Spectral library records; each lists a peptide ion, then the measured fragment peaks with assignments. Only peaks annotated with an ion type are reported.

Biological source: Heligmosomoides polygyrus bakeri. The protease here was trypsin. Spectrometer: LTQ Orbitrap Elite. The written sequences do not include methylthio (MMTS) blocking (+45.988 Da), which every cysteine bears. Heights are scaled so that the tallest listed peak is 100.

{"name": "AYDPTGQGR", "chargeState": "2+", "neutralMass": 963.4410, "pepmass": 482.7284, "peakList": [[136.075,31.4,"imm(Y)"],[175.119,2.3,"y1"],[185.092,3.9,"internal DP-CO"],[207.112,71.6,"a2"],[213.087,2.7,"internal DP"],[232.139,2.6,"y2"],[235.110,27.9,"b2"],[259.638,1.4,"y5²⁺"],[279.097,16.1,"internal YD"],[299.158,2.4,"y6-H2O²⁺"],[308.164,53.6,"y6²⁺"],[314.135,1.7,"internal DPT"],[350.135,16.1,"b3"],[356.672,4.7,"y7-H2O²⁺"],[360.199,1.8,"y3"],[365.677,8.5,"y7²⁺"],[417.220,13.8,"y4"],[500.259,1.6,"y5-H2O"],[518.269,16.2,"y5"],[597.308,4.2,"y6-H2O"],[615.320,100.0,"y6"],[730.348,43.8,"y7"],[893.411,1.5,"y8"]]}
Match confidence: 99%

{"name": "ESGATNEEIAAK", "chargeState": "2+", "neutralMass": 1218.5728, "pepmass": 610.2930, "peakList": [[102.054,11.2,"a1"],[189.087,33.6,"a2"],[199.072,29.2,"b2-H2O"],[218.147,37.7,"y2"],[256.093,20.9,"b3-H2O"],[274.103,20.1,"b3"],[289.187,66.8,"y3"],[317.146,11.9,"a4"],[327.130,32.4,"b4-H2O"],[345.139,12.8,"b4"],[373.137,9.3,"internal NEE"],[402.271,27.3,"y4"],[428.180,29.1,"b5-H2O"],[438.226,20.4,"y8²⁺"],[464.740,12.3,"y9-H2O²⁺"],[474.186,8.9,"internal TNEE"],[493.251,23.7,"y10-H2O²⁺"],[531.315,27.9,"y5"],[536.767,10.0,"y11-H2O²⁺"],[660.357,38.6,"y6"],[671.262,11.5,"b7-H2O"],[757.376,8.9,"y7-NH3"],[774.400,79.1,"y7"],[875.447,100.0,"y8"],[946.485,16.2,"y9"],[1003.506,49.8,"y10"],[1090.538,9.3,"y11"]]}
Match confidence: 99%